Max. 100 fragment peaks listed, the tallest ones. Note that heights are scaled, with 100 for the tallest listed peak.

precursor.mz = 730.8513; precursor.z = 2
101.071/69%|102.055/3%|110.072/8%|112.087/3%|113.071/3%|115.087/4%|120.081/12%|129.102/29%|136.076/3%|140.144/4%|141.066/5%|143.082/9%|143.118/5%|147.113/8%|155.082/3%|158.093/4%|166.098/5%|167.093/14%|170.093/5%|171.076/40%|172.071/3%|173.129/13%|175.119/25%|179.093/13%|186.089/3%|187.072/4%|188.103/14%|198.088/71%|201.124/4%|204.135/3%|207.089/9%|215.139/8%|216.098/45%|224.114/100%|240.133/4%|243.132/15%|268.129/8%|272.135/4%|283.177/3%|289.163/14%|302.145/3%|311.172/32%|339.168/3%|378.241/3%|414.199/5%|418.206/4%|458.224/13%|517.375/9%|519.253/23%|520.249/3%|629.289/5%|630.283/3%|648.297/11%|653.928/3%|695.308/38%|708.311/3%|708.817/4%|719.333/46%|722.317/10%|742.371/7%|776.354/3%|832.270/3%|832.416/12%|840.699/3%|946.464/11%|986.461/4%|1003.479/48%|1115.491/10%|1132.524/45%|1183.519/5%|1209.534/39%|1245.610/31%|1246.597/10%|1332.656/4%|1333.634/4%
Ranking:
1. [+57.0215]-ASLEGNLAETENR	likely
Peak assignments: 175.119 -> y1, 289.163 -> y2, 418.206 -> y3, 519.253 -> y4, 648.297 -> y5, 719.333 -> y6, 832.416 -> y7, 946.464 -> y8, 1003.479 -> y9, 1132.524 -> y10, 1245.610 -> y11, 216.098 -> b2, 458.224 -> b4, 629.289 -> b6, 742.371 -> b7, 158.093 -> y1-NH3, 272.135 -> y2-NH3, 630.283 -> y5-H2O, 986.461 -> y9-NH3, 1115.491 -> y10-NH3, 198.088 -> b2-H2O, 311.172 -> b3-H2O, 101.071 -> a1, 188.103 -> a2, 172.071 -> int(GN), 173.129 -> int(SL-CO), 187.072 -> int(EG), 201.124 -> int(SL), 215.139 -> int(LE-CO), 243.132 -> int(LE), 414.199 -> int(LEGN), 102.055 -> imm(E), 112.087 -> imm(R-NH3)

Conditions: The sample is from Homo sapiens. Recorded for this sample: material: skin stratum corneum (tape strip); clinical group: normal skin. Protease used: trypsin. Setup: Q Exactive, HCD.